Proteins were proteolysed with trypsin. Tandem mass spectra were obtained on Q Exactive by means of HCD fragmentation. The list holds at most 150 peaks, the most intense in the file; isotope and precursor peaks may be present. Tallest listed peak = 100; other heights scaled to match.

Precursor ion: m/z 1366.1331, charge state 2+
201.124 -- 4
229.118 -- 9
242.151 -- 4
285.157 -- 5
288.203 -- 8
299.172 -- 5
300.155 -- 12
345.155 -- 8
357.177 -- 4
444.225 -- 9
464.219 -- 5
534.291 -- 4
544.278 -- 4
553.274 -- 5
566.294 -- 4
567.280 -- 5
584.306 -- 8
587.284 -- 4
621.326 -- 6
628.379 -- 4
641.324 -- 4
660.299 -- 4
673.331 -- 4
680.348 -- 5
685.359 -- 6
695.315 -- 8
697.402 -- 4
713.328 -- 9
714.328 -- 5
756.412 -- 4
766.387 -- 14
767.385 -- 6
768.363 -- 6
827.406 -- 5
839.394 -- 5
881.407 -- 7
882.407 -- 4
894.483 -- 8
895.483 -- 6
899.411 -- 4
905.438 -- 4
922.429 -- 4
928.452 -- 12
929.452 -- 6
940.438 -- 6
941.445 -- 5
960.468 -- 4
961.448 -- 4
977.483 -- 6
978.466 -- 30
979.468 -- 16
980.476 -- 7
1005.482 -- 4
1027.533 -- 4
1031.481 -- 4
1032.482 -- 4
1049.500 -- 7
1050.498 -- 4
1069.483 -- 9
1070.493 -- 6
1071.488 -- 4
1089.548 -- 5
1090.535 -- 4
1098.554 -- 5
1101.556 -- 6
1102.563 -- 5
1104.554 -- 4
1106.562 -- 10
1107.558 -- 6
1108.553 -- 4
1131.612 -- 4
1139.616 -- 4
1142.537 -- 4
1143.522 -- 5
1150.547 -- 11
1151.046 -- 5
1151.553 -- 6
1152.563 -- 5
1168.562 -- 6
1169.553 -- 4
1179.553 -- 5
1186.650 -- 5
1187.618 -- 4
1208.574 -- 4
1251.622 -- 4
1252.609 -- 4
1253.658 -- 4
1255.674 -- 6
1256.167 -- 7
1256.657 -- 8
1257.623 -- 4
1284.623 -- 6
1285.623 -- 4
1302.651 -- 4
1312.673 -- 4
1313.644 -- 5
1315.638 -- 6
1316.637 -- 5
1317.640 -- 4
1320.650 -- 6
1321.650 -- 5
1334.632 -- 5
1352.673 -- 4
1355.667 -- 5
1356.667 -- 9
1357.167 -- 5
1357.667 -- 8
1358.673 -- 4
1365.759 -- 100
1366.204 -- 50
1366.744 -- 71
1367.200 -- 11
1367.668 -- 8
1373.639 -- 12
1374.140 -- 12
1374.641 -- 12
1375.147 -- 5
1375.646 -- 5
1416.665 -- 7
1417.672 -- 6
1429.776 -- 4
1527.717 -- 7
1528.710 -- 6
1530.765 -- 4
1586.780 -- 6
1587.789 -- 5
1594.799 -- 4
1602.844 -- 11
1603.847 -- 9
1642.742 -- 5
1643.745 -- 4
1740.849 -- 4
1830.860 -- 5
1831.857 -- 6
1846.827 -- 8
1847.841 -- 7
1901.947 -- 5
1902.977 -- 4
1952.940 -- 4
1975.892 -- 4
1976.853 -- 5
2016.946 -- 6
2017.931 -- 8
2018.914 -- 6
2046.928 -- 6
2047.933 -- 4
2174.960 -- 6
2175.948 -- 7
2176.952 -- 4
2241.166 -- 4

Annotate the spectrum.
| m/z | ion |
|---|---|
| 242.15 | int LGA |
| 288.20 | y2 |
| 300.16 | int EAV |
| 345.16 | b3 |
| 357.18 | int GEAV |
| 444.23 | b4 |
| 566.29 | y4 |
| 680.35 | y5 |
| 685.36 | b7 |
| 756.41 | b8 |
| 827.41 | y6 |
| 928.45 | y7 |
| 929.45 | y7 isotope |
| 1027.53 | y8 |
| 1089.55 | b11 |
| 1098.55 | y9 |
| 1284.62 | y11 |
| 1285.62 | y11 isotope |
| 1355.67 | y12 |
| 1356.67 | y12 isotope |
| 1357.67 | y12 2nd isotope |
| 1358.67 | y12 3rd isotope |
| 1527.72 | y14 |
| 1528.71 | y14 isotope |
| 1642.74 | y15 |
| 1643.75 | y15 isotope |
| 1846.83 | y17 |
| 1847.84 | y17 isotope |
| 1975.89 | y18 |
| 2046.93 | y19 |
| 2047.93 | y19 isotope |
| 2174.96 | y21 |
| 2175.95 | y21 isotope |
| 2176.95 | y21 2nd isotope |

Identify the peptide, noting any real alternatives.
SAWVLGAAEGFDGDAGEAVTFNYDLR [firm]

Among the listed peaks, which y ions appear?
y2, y4, y5, y6, y7, y8, y9, y11, y12, y14, y15, y17, y18, y19 and y21.

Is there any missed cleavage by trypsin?
It has none.